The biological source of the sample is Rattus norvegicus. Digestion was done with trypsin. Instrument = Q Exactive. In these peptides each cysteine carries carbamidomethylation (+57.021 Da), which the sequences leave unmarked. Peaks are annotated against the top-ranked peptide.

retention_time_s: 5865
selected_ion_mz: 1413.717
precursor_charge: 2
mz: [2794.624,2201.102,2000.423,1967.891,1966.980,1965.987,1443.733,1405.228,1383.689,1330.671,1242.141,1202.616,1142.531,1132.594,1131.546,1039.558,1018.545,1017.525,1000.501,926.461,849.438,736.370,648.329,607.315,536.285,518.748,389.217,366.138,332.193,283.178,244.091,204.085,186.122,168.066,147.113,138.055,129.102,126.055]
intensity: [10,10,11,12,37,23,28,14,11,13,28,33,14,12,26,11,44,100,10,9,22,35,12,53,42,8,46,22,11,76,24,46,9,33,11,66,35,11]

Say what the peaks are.
147.113 -> y_1 +K, 332.193 -> y_3 +NA, 389.217 -> y_4 +G, 536.285 -> y_5 +F, 607.315 -> y_6 +A, 736.370 -> y_7 +E, 849.438 -> y_8 +L, 1017.525 -> y_10 +PA, 1202.616 -> y_12 +AN, 1330.671 -> y_13 +Q, 1443.733 -> y_14 +I, 244.091 -> b_2 +DQ, 1142.531 -> b_11, 1383.689 -> b_13 +QI, 129.102 -> y_1-H2O, 1000.501 -> y_10-NH3, 1405.228 -> parent-NH3^2+, 186.122 -> int(GK), 283.178 -> int(PGK)

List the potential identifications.
DQTPGKGTLEDQIIQANPALEAFGNAK
Assignment confidence: 0.98

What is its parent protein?
Myosin-7 (Myh7, P02564), residues 208 to 234.

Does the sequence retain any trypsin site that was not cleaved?
Yes: after K6 (1 in all).